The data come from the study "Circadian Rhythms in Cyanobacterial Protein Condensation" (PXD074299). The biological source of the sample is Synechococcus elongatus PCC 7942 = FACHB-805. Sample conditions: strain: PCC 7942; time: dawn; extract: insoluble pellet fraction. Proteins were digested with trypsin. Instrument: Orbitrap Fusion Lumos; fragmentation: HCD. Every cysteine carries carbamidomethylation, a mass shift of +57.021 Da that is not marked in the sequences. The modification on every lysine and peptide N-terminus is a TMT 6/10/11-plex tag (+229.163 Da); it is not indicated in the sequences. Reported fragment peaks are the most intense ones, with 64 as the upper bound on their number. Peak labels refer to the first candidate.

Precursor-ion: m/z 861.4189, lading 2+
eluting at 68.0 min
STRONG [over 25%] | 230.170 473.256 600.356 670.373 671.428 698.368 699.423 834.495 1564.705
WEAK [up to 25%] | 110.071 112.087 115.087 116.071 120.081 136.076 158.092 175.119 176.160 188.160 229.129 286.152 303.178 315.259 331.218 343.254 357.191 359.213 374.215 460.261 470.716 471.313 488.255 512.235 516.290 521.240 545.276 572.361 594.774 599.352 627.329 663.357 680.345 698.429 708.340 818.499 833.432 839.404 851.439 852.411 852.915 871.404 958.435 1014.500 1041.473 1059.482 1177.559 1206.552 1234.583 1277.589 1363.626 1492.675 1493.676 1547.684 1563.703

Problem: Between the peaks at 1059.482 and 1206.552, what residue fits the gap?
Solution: With a residue mass of 147.068, phenylalanine (F) matches the gap of 147.070.

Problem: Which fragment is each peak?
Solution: y1 175.12 | y3 303.18 | y4 374.22 | y6 516.29 | y7 663.36 | y9 851.44 | y10 1014.50 | y11 1177.56 | y12 1234.58 | y13 1363.63 | b1 359.21 | b2 488.26 | b3 545.28 | b4 708.34 | b5 871.40 | b6 958.44 | b7 1059.48 | b8 1206.55 | b9 1277.59 | y1-NH3 158.09 | y2-NH3 229.13 | y3-NH3 286.15 | y4-NH3 357.19 | y9-H2O 833.43 | b7-H2O 1041.47 | a1 331.22 | a2 460.26 | a4 680.35 | parent-H2O++ 852.41 | parent-NH3++ 852.92 | imm R-NH3 112.09 | imm F 120.08 | imm Y 136.08 | cleaved tag 230.17

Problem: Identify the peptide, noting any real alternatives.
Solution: EEGYYSTFAAAGAR
Reliability: very strong

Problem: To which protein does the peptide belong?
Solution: Aconitate hydratase B (Synpcc7942_0903, Q31PT6), residues 739 to 752.

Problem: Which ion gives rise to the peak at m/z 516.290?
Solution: m/z 516.290: y6, the last 6 residues (AAAGAR), charge 1+.

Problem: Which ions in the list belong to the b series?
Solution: b1, b2, b3, b4, b5, b6, b7, b8 and b9.